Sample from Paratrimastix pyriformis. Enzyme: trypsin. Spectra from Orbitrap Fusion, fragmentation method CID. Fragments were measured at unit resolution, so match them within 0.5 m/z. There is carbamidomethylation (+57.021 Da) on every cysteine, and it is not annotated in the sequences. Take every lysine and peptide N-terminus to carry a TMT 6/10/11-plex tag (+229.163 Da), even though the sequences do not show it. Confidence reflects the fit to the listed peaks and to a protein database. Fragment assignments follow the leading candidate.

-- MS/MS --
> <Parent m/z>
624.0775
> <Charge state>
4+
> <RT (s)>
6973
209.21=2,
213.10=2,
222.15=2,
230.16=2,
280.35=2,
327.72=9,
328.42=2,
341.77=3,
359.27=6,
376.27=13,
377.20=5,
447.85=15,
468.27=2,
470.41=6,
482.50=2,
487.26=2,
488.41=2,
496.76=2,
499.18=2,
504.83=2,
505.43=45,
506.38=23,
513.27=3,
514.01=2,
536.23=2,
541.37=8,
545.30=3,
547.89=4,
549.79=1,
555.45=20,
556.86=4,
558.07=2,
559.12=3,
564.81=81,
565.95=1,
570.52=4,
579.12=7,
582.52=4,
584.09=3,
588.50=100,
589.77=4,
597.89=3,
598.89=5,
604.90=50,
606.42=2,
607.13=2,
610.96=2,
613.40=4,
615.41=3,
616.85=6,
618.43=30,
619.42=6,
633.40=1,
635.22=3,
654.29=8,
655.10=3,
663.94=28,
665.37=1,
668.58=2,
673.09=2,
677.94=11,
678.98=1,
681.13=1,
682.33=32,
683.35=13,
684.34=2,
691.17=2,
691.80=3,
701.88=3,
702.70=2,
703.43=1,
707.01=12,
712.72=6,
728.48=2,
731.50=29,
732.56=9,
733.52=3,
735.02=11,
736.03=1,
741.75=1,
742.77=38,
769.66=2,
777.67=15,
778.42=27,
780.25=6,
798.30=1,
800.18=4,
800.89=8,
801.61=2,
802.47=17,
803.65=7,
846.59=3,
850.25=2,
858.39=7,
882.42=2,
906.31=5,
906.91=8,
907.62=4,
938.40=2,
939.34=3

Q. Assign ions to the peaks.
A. 376.27 is y1; 447.85 is b5(2+); 505.43 is y2; 545.30 is b2; 564.81 is b12(3+); 570.52 is y8(2+); 588.50 is b13(3+); 604.90 is y14(3+); 613.40 is b8(2+); 618.43 is y3; 619.42 is y3 isotope; 663.94 is b15(3+); 677.94 is b9(2+); 682.33 is b3; 683.35 is b3 isotope; 731.50 is y4; 732.56 is y4 isotope; 735.02 is y11(2+); 742.77 is b10(2+); 777.67 is b11(2+); 800.89 is y12(2+); 802.47 is y5; 803.65 is y5 isotope; 846.59 is b12(2+)

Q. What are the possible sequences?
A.
1) EWHPDMSLEEAHALLEK (confidence 99%)

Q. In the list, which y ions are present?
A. y1, y2, y3, y4, y5, y8, y11, y12 and y14.